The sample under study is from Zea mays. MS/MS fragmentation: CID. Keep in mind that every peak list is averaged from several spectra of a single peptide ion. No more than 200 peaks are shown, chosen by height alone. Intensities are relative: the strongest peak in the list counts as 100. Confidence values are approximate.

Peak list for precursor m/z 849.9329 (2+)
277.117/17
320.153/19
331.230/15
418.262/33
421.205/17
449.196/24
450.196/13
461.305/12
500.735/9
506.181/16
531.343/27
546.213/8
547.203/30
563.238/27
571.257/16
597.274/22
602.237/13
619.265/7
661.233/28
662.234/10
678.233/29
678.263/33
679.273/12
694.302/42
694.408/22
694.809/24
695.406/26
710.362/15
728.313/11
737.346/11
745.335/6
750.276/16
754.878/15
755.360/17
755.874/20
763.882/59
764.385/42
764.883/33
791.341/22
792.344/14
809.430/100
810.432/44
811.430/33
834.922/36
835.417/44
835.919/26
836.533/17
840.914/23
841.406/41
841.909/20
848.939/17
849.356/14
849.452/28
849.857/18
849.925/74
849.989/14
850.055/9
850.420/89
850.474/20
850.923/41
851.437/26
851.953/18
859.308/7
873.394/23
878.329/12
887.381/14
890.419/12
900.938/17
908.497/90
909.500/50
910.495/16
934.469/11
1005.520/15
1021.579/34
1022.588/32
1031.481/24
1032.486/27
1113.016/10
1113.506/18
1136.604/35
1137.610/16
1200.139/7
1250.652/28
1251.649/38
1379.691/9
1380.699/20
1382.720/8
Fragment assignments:
y3 +ALK	331.230
y4 +S	418.262
y5 +L	531.343
y6 +Y	694.408
y7 +D	809.430
y8 +V	908.497
y9 +L	1021.579
y10 +D	1136.604
y11 +N	1250.652
y12 +E	1379.691
y13++ +F	763.882
b3 +TAF	320.153
b4 +E	449.196
b5 +N	563.238
b6 +D	678.263
b7 +L	791.341
b8 +V	890.419
y13-H2O++	754.878
y13-NH3++	755.360
b5-NH3	546.213
b6-NH3	661.233
b8-NH3	873.394
a4	421.205
prec-H2O++	840.914
prec-NH3++	841.406
prec++	849.925
int(FE)	277.117
int(FEND)	506.181
b4 13C	450.196
b6-NH3 13C	662.234
b6 13C	679.273
y13-NH3++ 13C	755.874
y13++ 13C	764.385
y13++ 13C2	764.883
b7 13C	792.344
y7 13C	810.432
y7 13C2	811.430
prec-NH3++ 13C	841.909
prec++ 13C	850.420
prec++ 13C2	850.923
prec++ 13C3	851.437
y8 13C	909.500
y8 13C2	910.495
y9 13C	1022.588
y10 13C	1137.610
y11 13C	1251.649
Sequence: TAFENDLVDYLSALK
Est. probability: 99%
Modifications: none
Theoretical neutral mass: 1697.8512 Da
Explained intensity: 66%